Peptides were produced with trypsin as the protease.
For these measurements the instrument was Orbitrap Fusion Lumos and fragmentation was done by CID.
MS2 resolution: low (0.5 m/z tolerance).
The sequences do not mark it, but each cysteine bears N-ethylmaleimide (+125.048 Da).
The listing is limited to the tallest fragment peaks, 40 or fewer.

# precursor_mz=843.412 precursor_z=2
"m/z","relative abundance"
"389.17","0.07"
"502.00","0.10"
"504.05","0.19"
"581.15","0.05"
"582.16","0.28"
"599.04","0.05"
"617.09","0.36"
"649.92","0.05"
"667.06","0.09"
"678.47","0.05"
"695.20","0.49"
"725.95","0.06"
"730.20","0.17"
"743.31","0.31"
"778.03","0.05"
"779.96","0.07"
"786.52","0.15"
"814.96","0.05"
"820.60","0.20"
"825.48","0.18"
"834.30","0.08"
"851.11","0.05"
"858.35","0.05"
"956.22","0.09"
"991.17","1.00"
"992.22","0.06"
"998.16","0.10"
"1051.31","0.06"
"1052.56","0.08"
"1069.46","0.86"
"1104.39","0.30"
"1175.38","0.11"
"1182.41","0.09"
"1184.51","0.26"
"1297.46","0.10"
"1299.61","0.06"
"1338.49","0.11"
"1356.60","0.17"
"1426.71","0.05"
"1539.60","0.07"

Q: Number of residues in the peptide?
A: Residue count: 15.

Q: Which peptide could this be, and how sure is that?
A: LSEGDDPNQLLDELK
Certainty: secure

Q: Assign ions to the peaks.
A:
ion	m/z
y3 +ELK	389.17
y4 +D	504.05
y6 +LL	730.20
y7 +Q	858.35
y9 +PN	1069.46
y10 +D	1184.51
y11 +D	1299.61
y12 +G	1356.60
y13(2+) +E	743.31
b5	502.00
b9	956.22
b11 +LL	1182.41
b12 +D	1297.46
b13 +E	1426.71
b14 +L	1539.60
y12-H2O	1338.49
b6-H2O	599.04
b6 or y5	617.09
y9-NH3 or b10-NH3	1052.56
precursor-H2O(2+)	834.30

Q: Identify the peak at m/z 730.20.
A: That's y6 at m/z 730.20, in other words the last 6 residues (LLDELK), charge 1+.

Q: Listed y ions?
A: y3, y4, y6, y7, y9, y10, y11, y12 and y13.

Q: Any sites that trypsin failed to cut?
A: None present.